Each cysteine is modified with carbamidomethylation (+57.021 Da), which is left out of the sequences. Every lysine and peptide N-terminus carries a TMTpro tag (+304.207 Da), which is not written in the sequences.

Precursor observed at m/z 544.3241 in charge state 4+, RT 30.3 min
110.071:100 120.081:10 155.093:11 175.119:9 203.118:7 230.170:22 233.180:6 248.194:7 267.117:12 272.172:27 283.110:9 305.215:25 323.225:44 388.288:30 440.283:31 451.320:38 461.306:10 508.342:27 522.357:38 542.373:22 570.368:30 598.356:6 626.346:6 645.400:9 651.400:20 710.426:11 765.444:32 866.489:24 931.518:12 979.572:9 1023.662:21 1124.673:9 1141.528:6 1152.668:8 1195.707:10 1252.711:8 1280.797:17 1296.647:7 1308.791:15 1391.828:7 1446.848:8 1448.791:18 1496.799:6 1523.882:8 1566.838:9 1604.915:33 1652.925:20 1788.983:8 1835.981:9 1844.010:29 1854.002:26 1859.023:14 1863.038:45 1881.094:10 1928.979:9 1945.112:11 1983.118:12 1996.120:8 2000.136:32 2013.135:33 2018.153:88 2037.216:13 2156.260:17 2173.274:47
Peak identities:
  451.32 y1
  522.36 y2
  651.40 y3
  765.44 y4
  866.49 y5
  979.57 y6
  1195.71 b5
  598.36 b5²⁺
  1308.79 b6
  1523.88 b8
  1652.93 b9
  1391.83 b7-H2O
  1280.80 a6
  110.07 Imm-H
  305.22 cleaved tag
Peptide candidates: {"HKGTYLTNEAK": "99%"}
Modifications: only the fixed ones; Chemical formula: C79[13C]21H163N19[15N]6O27; Calculated monoisotopic mass: 2173.2677 Da; Cleavages seen: 6 of 10; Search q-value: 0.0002; Protein: Cell adhesion molecule 2 (Cadm2, Q1WIM2); Organism: Rattus norvegicus; Precursor neutral mass: 2173.267 Da; Stretches of unproven order: H1-Y5

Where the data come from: The sample comes from Rattus norvegicus. Sample conditions: material: hippocampus; time: young adult (8 weeks old at start); tmt mix: ethanol gavage and water gavage rats; fraction: 14. enzyme=trypsin. The peptides were measured on Q Exactive HF.